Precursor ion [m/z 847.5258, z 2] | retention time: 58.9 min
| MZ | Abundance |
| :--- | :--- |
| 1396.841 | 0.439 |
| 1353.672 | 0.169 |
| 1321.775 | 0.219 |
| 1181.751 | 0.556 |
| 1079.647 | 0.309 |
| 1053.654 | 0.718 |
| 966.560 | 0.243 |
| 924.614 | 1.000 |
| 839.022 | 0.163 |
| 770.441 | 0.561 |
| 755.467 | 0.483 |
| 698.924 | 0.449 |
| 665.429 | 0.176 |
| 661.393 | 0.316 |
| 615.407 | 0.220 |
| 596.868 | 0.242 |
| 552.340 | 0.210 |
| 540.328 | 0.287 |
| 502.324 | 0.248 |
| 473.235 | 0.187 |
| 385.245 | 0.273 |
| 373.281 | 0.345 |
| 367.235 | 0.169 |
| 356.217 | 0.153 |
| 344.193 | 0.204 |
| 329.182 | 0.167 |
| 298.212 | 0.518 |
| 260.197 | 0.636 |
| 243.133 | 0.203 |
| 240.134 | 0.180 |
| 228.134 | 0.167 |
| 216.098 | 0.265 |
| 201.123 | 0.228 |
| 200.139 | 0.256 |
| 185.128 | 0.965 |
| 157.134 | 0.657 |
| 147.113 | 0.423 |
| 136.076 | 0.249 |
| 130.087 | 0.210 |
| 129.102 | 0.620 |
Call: AIISQKEPVILEILK
Estimated confidence: high, 99%
Modifications: none; Formula: C79H140N18O22; Monoisotopic mass: 1693.0390 Da; Mass error: -1.1 ppm; Matched intensity: 91%; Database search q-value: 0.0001; Source protein: V-type proton ATPase subunit G (PSYICH_LOCUS2577, A0A9P0CMW5)
Peak labels: {"y1 +K": 147.11, "y2 +L": 260.20, "y3 +I": 373.28, "y4 +E": 502.32, "y5 +L": 615.41, "y8 +PVI": 924.61, "y9 +E": 1053.65, "y10 +K": 1181.75, "y12 +SQ": 1396.84, "y12 2+": 698.92, "y13 2+ +I": 755.47, "b2 +AI": 185.13, "b3 +I": 298.21, "b4 +S": 385.25, "b7 +QKE": 770.44, "b9 +PV": 966.56, "b10 +I": 1079.65, "b10 2+": 540.33, "b11 2+ +L": 596.87, "b12 +E": 1321.78, "b12 2+": 661.39, "y1-H2O": 129.10, "y1-NH3": 130.09, "b4-H2O": 367.24, "a2": 157.13, "parent-NH3 2+": 839.02, "int IS": 201.12, "int SQ": 216.10, "int LE": 243.13, "int ISQ": 329.18, "int SQK": 344.19, "int ILE": 356.22, "int SQKE": 473.24, "int PVILE": 552.34}

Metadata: Organism(s): Psylliodes chrysocephalus. Proteins were proteolysed with trypsin. MS/MS on Q Exactive, fragmentation by HCD.